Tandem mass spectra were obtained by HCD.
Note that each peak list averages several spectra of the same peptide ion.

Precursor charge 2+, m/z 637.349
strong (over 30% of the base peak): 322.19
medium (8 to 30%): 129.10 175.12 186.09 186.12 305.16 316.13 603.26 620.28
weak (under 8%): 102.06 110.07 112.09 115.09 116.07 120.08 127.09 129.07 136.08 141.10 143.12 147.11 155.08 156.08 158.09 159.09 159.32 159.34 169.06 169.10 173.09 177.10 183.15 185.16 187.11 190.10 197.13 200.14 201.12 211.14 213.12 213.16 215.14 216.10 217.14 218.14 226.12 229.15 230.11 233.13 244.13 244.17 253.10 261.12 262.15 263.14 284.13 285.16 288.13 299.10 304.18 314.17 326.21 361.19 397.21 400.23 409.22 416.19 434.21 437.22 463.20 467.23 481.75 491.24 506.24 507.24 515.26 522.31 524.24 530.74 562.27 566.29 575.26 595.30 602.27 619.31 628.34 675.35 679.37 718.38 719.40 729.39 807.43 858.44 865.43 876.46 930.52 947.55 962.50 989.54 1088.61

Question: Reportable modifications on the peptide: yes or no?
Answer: None.

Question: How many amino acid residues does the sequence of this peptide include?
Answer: It has 11 residues.

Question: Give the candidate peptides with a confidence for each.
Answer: GQVLFTIDQPR, very strong

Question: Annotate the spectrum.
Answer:
175.12 y1
186.09 b2
876.46 y7
120.08 Imm-F
158.09 a2
285.16 b3
729.39 y6
989.54 y8
400.23 y3
169.06 b2-NH3
112.09 Imm-R-NH3
628.34 y5
1088.61 y9
858.44 y7-H2O
515.26 y4

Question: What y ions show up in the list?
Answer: y1, y3, y4, y5, y6, y7, y8 and y9.

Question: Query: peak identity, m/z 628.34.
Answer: m/z 628.34 is identified as y5, representing the last 5 residues (IDQPR), charge 1+.

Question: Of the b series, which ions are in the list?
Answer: b2 and b3.